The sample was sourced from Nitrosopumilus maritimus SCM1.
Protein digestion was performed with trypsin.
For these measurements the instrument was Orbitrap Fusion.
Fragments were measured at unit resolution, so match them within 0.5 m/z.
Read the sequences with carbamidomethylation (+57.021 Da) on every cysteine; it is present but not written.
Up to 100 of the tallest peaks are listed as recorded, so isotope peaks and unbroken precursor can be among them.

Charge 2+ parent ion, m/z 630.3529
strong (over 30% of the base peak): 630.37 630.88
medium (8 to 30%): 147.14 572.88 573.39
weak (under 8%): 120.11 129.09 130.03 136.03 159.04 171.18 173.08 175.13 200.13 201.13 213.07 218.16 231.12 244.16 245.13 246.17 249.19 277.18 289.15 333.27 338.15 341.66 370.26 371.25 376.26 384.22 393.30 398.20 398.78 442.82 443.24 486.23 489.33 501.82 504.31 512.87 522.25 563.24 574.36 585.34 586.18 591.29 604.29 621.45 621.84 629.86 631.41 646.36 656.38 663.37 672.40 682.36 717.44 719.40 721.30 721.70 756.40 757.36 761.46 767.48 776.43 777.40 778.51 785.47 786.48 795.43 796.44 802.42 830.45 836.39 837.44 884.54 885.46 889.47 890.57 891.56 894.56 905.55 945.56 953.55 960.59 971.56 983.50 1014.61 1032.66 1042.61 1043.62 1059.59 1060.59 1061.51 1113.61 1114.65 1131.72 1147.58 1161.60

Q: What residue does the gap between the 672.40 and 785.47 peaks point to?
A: The gap comes to 113.07. The residue that fits is leucine or isoleucine (L/I), residue mass 113.08.

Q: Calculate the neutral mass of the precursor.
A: Taking the proton mass 1.00728 off the m/z and then multiplying by 2 gives 1258.691 Da.

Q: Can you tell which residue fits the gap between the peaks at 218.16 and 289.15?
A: Measured gap 70.99 versus residue mass 71.04: a match to alanine (A).

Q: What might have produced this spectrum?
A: DRDVVSLVSAAK
Estimated probability: 95%

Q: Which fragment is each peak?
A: y1-H2O 129.09, y1 147.14, y2-H2O 200.13, y2 218.16, a2 244.16, y3 289.15, b3-NH3 370.26, y4 376.26, b4 486.23, y11²⁺ 572.88, b5 585.34, precursor-H2O²⁺ 621.45, b6 672.40, b7-H2O 767.48, b7 785.47, b7 M+1 786.48, b8 884.54, b8 M+1 885.46, b9-H2O 953.55, b9 971.56, b10 1042.61, b10 M+1 1043.62, b11 1113.61, b11 M+1 1114.65

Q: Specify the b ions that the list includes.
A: b4, b5, b6, b7, b8, b9, b10 and b11.

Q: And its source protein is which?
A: OBG-type G domain-containing protein (Nmar_0980, A9A3E4), residues 391 to 402.